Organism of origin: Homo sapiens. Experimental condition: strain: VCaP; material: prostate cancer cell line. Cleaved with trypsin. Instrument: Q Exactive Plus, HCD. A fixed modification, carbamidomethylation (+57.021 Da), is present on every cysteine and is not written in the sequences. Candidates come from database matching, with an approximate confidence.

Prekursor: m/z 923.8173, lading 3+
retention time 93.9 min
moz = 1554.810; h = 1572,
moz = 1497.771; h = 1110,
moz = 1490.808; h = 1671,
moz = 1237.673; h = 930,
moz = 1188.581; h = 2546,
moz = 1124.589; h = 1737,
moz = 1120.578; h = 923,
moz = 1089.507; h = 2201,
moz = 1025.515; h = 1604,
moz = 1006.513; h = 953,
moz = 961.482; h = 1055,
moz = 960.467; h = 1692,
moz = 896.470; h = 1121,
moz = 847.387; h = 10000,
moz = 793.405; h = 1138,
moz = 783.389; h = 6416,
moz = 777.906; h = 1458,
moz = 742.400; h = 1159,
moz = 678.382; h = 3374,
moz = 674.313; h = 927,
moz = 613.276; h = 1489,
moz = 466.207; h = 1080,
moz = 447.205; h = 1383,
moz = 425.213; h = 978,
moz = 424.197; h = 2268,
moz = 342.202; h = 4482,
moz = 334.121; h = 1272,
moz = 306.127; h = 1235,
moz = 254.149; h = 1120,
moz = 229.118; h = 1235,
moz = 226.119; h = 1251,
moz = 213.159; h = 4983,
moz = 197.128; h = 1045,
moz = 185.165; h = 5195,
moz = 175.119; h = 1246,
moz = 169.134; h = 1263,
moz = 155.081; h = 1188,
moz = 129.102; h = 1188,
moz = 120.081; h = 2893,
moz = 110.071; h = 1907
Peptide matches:
1. LVEMGPAGAQFLGPVIVEIPHFGSM[+15.9949]R as its M+1 isotope, probability 80%
2. LVEMGPAGAQ[+0.9840]FLGPVIVEIPHFGSM[+15.9949]R, probability 5%
Protein's organism: Homo sapiens; Precursor neutral mass: 2768.430 Da (M+1 peak)
Labelled peaks, assuming the first:
moz = 1554.810; h = 1572; id = y14,
moz = 1497.771; h = 1110; id = unassigned,
moz = 1490.808; h = 1671; id = y14-CH4SO,
moz = 1237.673; h = 930; id = y11-CH4SO,
moz = 1188.581; h = 2546; id = y10,
moz = 1124.589; h = 1737; id = y10-CH4SO,
moz = 1120.578; h = 923; id = unassigned,
moz = 1089.507; h = 2201; id = y9,
moz = 1025.515; h = 1604; id = y9-CH4SO,
moz = 1006.513; h = 953; id = unassigned,
moz = 961.482; h = 1055; id = unassigned,
moz = 960.467; h = 1692; id = y8,
moz = 896.470; h = 1121; id = y8-CH4SO,
moz = 847.387; h = 10000; id = y7,
moz = 793.405; h = 1138; id = unassigned,
moz = 783.389; h = 6416; id = y7-CH4SO,
moz = 777.906; h = 1458; id = y14 2+,
moz = 742.400; h = 1159; id = unassigned,
moz = 678.382; h = 3374; id = unassigned,
moz = 674.313; h = 927; id = unassigned,
moz = 613.276; h = 1489; id = y5,
moz = 466.207; h = 1080; id = y4,
moz = 447.205; h = 1383; id = unassigned,
moz = 425.213; h = 978; id = int PAGAQ,
moz = 424.197; h = 2268; id = y7 2+,
moz = 342.202; h = 4482; id = b3,
moz = 334.121; h = 1272; id = unassigned,
moz = 306.127; h = 1235; id = unassigned,
moz = 254.149; h = 1120; id = int GPV,
moz = 229.118; h = 1235; id = int VE,
moz = 226.119; h = 1251; id = int GPA,
moz = 213.159; h = 4983; id = b2,
moz = 197.128; h = 1045; id = int PV,
moz = 185.165; h = 5195; id = a2,
moz = 175.119; h = 1246; id = y1,
moz = 169.134; h = 1263; id = int PV-CO,
moz = 155.081; h = 1188; id = int GP,
moz = 129.102; h = 1188; id = unassigned,
moz = 120.081; h = 2893; id = imm(F),
moz = 110.071; h = 1907; id = imm(H)